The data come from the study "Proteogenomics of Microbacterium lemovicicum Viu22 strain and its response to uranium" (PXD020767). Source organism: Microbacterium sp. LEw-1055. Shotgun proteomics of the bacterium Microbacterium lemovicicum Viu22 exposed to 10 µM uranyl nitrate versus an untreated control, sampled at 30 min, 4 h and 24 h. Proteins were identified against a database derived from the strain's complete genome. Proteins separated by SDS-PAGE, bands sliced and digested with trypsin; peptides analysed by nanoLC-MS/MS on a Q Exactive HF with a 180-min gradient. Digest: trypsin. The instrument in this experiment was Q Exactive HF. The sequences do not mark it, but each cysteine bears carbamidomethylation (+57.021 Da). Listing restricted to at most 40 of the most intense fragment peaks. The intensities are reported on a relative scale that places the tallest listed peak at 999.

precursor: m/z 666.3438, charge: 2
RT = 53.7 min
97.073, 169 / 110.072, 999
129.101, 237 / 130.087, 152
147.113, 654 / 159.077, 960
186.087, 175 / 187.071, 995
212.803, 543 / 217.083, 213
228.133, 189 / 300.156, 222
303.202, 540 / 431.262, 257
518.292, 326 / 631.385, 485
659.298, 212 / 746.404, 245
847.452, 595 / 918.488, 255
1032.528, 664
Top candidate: DAINATDLSQGVK (secure)
Precursor error: +0.1 ppm; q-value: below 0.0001; Observed mass: 1330.673 Da; Order not fixed by the main ion series: D1-A2, D7-L8, G11-V12
Fragment ions: 147.11 = y1, 303.20 = y3, 431.26 = y4, 518.29 = y5, 746.40 = y7, 847.45 = y8, 918.49 = y9, 1032.53 = y10, 187.07 = b2, 300.16 = b3, 129.10 = y1-18, 130.09 = y1-17, 159.08 = a2, 186.09 = int. NA, 217.08 = int. TD, 228.13 = int. IN